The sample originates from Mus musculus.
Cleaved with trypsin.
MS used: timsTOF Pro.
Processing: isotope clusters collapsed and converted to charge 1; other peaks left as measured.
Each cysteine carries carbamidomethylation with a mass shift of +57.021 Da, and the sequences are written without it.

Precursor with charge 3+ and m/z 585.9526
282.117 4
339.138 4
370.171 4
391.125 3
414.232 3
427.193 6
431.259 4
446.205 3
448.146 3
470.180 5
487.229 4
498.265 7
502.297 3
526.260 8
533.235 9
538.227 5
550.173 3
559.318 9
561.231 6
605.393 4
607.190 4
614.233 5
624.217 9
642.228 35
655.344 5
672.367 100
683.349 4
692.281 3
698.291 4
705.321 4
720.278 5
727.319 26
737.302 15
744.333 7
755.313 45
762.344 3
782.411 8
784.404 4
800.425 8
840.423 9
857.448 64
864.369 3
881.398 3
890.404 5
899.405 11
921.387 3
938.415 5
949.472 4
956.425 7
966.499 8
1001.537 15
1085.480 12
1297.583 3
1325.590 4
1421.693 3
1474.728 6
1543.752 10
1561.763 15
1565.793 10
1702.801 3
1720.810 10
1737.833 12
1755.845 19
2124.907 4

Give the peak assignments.
282.12 (b3); 339.14 (b4); 370.17 (internal QP(+15.99)GA); 414.23 (y4-NH3); 427.19 (internal P(+15.99)GAQG); 431.26 (y4); 502.30 (y5); 526.26 (internal P(+15.99)GAQGV); 559.32 (y6); 655.34 (y7-NH3); 672.37 (y7); 727.32 (b15++); 800.43 (y8); 840.42 (y9-NH3); 857.45 (y9); 881.40 (b9-H2O); 899.41 (b9); 938.42 (b10-H2O); 956.43 (b10); 1325.59 (b14); 1474.73 (y15); 1543.75 (y16-H2O); 1561.76 (y16); 1755.85 (precursor)

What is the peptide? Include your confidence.
GHSGM(+15.99)DGLKGQP(+15.99)GAQGVK, probability 90%